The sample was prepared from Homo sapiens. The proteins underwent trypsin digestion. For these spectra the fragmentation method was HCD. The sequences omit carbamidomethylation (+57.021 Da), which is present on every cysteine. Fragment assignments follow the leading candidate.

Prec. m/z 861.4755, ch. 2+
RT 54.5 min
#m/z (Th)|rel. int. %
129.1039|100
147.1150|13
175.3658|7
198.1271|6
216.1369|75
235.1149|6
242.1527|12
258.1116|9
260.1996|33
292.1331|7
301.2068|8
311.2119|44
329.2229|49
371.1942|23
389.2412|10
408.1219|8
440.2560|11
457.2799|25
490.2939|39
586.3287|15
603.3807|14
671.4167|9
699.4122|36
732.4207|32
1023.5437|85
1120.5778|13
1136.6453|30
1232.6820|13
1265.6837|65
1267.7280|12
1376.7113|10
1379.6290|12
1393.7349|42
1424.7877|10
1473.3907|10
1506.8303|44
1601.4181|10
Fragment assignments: 129.1039: y1-H2O, 147.1150: y1, 198.1271: b2-H2O, 216.1369: b2, 242.1527: internal LQ, 258.1116: internal QE, 260.1996: y2, 292.1331: internal YQ, 311.2119: b3-H2O, 329.2229: b3, 371.1942: internal LQE, 389.2412: y3, 440.2560: b4-NH3, 457.2799: b4, 490.2939: y4, 586.3287: b5, 603.3807: y5, 671.4167: a6, 699.4122: b6, 732.4207: y6, 1023.5437: y8, 1136.6453: y9, 1232.6820: b10, 1265.6837: y10, 1376.7113: y11-NH3, 1393.7349: y11, 1506.8303: y12
Possible peptides:
1. SKLQEIYQELTELK [70%]
2. SKLQEIYQELTQ(+0.98)LK [20%]
Different peptides fit this precursor.
Observed mass: 1720.936 Da